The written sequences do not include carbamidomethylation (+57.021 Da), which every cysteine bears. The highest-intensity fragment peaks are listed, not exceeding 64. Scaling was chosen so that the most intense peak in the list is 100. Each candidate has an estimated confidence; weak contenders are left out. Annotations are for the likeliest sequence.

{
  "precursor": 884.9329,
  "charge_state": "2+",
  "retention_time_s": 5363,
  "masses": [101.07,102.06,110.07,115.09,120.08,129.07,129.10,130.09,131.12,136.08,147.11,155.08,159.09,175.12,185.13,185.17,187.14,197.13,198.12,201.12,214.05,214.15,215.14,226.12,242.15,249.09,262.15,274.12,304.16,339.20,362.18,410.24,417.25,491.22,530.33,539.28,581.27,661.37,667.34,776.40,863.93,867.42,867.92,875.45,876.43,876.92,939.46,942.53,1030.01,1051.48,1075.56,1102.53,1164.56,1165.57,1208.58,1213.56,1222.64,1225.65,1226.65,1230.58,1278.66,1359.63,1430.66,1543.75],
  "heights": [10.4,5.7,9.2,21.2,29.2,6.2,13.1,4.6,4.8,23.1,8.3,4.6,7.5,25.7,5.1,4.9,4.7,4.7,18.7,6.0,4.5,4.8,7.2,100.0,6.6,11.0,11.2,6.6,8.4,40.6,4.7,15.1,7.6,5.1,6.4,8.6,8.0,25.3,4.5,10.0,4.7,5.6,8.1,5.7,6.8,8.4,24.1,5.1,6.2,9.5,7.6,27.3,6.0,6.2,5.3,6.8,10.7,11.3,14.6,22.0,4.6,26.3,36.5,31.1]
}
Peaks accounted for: b2 226.12, b3 339.20, y11 1430.66, y12 1543.75, y8 1102.53, y10 1359.63, y1 175.12, y5 661.37, y7 939.46, imm(Y) 136.08, y9 1230.58, a2 198.12, b4 410.24, imm(Q) 101.07, y6 776.40, b5 539.28, y2 304.16, y3 417.25, y9-NH3 1213.56, QL internal 242.15, y4 530.33, imm(E) 102.06, LA internal 185.13, QL-CO internal 214.15, b6 667.34
What it could be:
#1 PQLAEQYYDMLIER: 0.99
Modifications: none
Formula: C79H121N19O25S
Calculated mass: 1767.8502 Da
Explained intensity: 61%
Bond coverage: 12 of 13
From protein: Nipped-B-like protein (NIPBL, Q6KC79)
Observed mass: 1767.851 Da

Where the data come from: organism=Homo sapiens. The sample: material: bladder tissue; method: LC-MS/MS, Q Exactive HF. Digested with trypsin. Note that fragmentation was by HCD.